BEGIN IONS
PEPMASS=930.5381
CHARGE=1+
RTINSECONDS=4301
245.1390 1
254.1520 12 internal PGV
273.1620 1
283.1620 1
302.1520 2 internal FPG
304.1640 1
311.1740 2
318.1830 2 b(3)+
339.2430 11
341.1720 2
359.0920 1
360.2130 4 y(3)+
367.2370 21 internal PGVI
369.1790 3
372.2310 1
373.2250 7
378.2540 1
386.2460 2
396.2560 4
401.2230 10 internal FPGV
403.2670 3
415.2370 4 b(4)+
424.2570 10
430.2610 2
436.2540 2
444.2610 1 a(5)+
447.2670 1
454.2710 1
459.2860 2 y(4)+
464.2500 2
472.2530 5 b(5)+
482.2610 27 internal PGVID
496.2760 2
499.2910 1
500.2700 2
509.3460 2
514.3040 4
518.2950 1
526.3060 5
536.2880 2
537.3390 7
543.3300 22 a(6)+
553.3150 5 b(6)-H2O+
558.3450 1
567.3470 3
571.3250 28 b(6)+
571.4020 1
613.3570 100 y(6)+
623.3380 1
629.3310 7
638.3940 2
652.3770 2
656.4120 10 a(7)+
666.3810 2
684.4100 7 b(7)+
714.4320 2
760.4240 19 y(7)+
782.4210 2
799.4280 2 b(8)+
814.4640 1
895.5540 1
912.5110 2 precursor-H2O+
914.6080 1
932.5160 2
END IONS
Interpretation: GLFPGVIDL, probability 0.99
Modified residues: none | Molecular formula: C45H71N9O12 | Calculated monoisotopic mass: 929.5222 Da | Backbone bonds with an ion: 7 of 8 | From protein: Bile acid-CoA:amino acid N-acyltransferase (BAAT, Q14032)

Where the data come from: Sample source (organism): Homo sapiens. Sample details: material: pancreatic islets; clinical group: non-diabetic donor; treatment: none (untreated); extract: HLA class I-bound peptides (W6/32 immunoprecipitation). Peptides analyzed as is, no protease digest. Source instrument: timsTOF SCP.